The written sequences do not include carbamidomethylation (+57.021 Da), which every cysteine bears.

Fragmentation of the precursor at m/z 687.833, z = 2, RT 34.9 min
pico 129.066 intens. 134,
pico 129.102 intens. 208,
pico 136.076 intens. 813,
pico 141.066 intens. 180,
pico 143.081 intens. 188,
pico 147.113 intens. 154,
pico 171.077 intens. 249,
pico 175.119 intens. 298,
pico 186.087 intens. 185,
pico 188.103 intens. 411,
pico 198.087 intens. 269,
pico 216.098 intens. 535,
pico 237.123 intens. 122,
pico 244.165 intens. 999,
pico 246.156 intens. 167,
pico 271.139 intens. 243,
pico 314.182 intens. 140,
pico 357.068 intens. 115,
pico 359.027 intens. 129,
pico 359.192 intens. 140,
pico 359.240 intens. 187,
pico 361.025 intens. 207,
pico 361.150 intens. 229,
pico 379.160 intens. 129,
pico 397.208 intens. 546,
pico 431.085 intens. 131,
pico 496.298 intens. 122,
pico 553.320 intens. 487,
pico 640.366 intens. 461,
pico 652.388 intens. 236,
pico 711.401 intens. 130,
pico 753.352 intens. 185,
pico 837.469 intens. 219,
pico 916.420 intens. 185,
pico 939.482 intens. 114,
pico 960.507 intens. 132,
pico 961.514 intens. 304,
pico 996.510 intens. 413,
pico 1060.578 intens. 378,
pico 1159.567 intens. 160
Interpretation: NTYGGGNAPAIDPK (prob. 99%)
Modifications: none
Elemental formula: C59H91N17O21
Calculated mass: 1373.6575 Da
Intensity explained: 55%
Stretches of unproven order: N1-T2, G5-N7, P9-I11
Fragment ions: {"244.165": "y2", "136.076": "imm(Y)", "397.208": "int(PAID)", "216.098": "b2", "640.366": "y6", "996.510": "y11", "188.103": "a2", "198.087": "b2-H2O", "361.150": "b3-H2O", "129.102": "y1-H2O", "186.087": "int(NA)", "1159.567": "y12", "147.113": "y1", "359.192": "y3", "711.401": "y7", "379.160": "b3", "939.482": "y10"}

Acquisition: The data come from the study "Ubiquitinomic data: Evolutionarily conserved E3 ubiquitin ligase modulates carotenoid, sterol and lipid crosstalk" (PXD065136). The sample was taken from Phaffia rhodozyma. Sample conditions: strain: CBS 6938; material: cells; time: 12 h culture; extract: K-ε-GG ubiquitin remnant peptide enrichment. The enzyme used for digestion was trypsin. Acquisition: HCD on Q Exactive HF-X.